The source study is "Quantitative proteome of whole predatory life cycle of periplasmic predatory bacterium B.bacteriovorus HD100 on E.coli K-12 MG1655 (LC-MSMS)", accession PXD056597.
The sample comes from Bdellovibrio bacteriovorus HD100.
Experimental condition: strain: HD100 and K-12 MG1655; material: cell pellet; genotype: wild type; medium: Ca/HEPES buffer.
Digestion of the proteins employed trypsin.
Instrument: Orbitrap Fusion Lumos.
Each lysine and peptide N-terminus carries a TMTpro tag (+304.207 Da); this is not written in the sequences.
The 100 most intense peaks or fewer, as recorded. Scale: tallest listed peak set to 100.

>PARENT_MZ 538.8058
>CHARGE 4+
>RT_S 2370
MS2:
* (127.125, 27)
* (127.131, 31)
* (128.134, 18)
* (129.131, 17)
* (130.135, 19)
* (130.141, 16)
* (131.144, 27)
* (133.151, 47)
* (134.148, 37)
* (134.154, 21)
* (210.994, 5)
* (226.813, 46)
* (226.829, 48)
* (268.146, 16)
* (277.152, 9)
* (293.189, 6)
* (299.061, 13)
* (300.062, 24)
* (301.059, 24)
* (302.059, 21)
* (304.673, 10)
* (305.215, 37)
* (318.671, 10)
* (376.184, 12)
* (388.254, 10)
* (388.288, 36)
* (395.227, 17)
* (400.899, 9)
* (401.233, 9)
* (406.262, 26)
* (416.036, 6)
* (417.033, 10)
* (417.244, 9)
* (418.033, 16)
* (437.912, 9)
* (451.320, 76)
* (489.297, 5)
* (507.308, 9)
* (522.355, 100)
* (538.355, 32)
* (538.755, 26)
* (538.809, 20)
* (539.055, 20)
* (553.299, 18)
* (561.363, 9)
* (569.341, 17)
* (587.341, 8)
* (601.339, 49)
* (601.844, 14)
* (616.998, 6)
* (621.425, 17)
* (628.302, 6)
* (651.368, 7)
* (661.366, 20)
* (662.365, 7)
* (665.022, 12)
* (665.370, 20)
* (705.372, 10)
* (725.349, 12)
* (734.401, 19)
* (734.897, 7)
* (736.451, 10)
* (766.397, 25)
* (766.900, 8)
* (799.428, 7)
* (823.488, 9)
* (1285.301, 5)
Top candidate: TM[+15.9949]TDKQSDVAK - 99%
Modifications: oxidation on M2
Monoisotopic mass: 2151.2027 Da
Mass error: -4.0 ppm
Explained intensity: 55%
Backbone bonds with an ion: 8 of 10
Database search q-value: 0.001
From protein: Small ribosomal subunit protein uS2 (rpsB, Q6MGY6)
Residues: 234-244
Species: Bdellovibrio bacteriovorus
Precursor neutral mass: 2151.194 Da
Explained peaks: [(451.320, "y1"), (522.355, "y2"), (621.425, "y3"), (736.451, "y4"), (823.488, "y5"), (406.262, "b1"), (553.299, "b2"), (601.339, "b5++"), (665.370, "b6++"), (766.397, "b8++"), (489.297, "b2-CH4SO"), (705.372, "b4-CH4SO"), (538.809, "prec++++"), (305.215, "whole tag"), (127.125, "tag reporter"), (127.131, "tag reporter"), (128.134, "tag reporter"), (129.131, "tag reporter"), (130.135, "tag reporter"), (130.141, "tag reporter"), (131.144, "tag reporter"), (133.151, "tag reporter"), (134.148, "tag reporter"), (134.154, "tag reporter"), (539.055, "prec++++ iso1"), (601.844, "b5++ iso1"), (766.900, "b8++ iso1")]